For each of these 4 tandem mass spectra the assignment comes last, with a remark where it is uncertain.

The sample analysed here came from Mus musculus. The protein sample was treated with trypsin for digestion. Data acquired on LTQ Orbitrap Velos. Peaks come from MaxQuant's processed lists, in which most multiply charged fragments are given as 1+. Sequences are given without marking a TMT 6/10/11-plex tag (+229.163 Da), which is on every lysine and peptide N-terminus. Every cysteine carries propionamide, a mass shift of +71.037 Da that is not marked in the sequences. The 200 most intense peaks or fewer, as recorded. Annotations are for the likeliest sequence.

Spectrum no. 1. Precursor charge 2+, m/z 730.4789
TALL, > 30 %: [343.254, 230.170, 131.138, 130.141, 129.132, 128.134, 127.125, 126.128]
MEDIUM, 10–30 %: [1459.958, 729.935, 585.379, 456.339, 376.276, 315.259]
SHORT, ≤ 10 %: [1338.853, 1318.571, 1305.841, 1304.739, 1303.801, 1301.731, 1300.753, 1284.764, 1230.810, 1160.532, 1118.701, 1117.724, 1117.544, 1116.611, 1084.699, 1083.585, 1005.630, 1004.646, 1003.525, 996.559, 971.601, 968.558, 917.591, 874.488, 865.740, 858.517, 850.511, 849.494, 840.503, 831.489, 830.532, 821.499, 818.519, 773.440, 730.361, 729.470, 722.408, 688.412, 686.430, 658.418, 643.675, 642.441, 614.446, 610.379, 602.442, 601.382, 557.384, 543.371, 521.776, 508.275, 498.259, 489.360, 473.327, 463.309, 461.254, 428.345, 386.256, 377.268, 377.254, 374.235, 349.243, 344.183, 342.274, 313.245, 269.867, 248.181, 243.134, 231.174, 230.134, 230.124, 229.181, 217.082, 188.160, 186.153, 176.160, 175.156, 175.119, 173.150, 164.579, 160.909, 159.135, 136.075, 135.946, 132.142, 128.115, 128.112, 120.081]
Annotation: [(128.134, "reporter"), (126.128, "reporter"), (230.170, "intact tag"), (130.141, "reporter"), (131.138, "reporter"), (129.132, "reporter"), (127.125, "reporter"), (343.254, "b1"), (315.259, "a1"), (456.339, "b2"), (376.276, "y1"), (1459.958, "precursor"), (543.371, "b3"), (818.519, "y5"), (858.517, "b6"), (971.601, "b7"), (231.174, "intact tag 13C"), (489.360, "y2"), (602.442, "y3"), (642.441, "b4"), (428.345, "a2"), (917.591, "y6"), (132.142, "reporter 13C"), (614.446, "a4"), (840.503, "b6-H2O")]
Candidate: ILSVSELLK
Est. probability: 99%
PTMs: only the fixed ones; Intensity explained: 78%; Stretches of unproven order: S5-E6

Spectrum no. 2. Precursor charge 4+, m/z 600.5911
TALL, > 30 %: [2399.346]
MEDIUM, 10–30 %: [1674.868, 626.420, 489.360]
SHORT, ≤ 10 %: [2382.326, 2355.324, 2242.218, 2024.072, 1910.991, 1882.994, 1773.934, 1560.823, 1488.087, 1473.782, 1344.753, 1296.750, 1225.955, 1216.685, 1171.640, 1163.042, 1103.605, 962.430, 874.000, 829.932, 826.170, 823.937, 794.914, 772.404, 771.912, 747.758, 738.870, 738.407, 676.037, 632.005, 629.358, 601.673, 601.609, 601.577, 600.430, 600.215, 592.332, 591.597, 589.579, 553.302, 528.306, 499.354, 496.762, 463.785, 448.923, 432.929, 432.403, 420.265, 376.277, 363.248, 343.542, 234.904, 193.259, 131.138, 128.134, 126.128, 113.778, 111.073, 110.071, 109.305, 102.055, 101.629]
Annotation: [(2399.346, "precursor"), (626.420, "y3"), (1674.868, "b12"), (489.360, "y2"), (110.071, "Imm-H"), (376.277, "y1"), (1773.934, "b13"), (1344.753, "b9"), (1103.605, "b7"), (1473.782, "b10"), (1910.991, "b14"), (1560.823, "b11"), (363.248, "y4²⁺"), (463.785, "y6²⁺"), (1216.685, "b8"), (771.912, "b11-H2O²⁺"), (1882.994, "y14-H2O"), (2024.072, "b15"), (131.138, "reporter"), (128.134, "reporter"), (592.332, "y8²⁺"), (1296.750, "y9"), (126.128, "reporter"), (499.354, "b2"), (102.055, "Imm-E"), (829.932, "y12-NH3²⁺"), (528.306, "y7²⁺"), (111.073, "Imm-H 13C"), (420.265, "y5²⁺")]
Candidate: LRPQTYDLQESNVHLK
Est. probability: 99%
PTMs: only the fixed ones; Intensity explained: 84%; Stretches of unproven order: L1-R2, P3-D7

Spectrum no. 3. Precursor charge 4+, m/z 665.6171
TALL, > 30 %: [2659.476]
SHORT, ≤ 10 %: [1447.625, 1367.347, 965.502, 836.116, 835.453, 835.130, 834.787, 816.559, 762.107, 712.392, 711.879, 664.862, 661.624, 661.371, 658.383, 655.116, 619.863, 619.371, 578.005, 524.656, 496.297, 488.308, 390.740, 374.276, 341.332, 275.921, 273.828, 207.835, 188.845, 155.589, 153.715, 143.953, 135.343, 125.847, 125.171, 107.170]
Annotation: [(661.624, "precursor-NH3⁴⁺ 13C"), (661.371, "precursor-NH3⁴⁺"), (496.297, "b4²⁺"), (711.879, "b7²⁺"), (965.502, "b12²⁺")]
Candidate: KFQEQECPPSPEPTRK
Est. probability: 60%

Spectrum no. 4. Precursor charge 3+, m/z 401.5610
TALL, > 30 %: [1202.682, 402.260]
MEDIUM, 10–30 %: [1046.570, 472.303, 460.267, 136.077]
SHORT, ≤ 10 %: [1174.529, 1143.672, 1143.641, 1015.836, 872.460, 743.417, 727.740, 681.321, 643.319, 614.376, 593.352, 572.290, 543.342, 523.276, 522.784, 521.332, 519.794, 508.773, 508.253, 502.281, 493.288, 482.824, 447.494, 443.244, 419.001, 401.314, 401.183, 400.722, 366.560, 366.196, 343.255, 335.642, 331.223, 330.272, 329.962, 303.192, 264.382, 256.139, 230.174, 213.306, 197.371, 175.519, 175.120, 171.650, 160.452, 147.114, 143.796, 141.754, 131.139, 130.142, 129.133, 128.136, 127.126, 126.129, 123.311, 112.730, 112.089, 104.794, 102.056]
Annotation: [(1202.682, "precursor"), (460.267, "y3"), (472.303, "b2"), (131.139, "reporter"), (175.120, "y1"), (128.136, "reporter"), (743.417, "b5"), (872.460, "b6"), (331.223, "y2"), (127.126, "reporter"), (366.196, "y6²⁺"), (230.174, "intact tag"), (102.056, "Imm-E"), (543.342, "b3"), (126.129, "reporter"), (130.142, "reporter"), (572.290, "y4-NH3"), (129.133, "reporter"), (643.319, "y5-NH3"), (343.255, "b1"), (614.376, "b4"), (443.244, "y3-NH3"), (112.089, "Imm-R-NH3")]
Candidate: LEAAEERR
Est. probability: 99%
PTMs: only the fixed ones; Intensity explained: 59%; Stretches of unproven order: none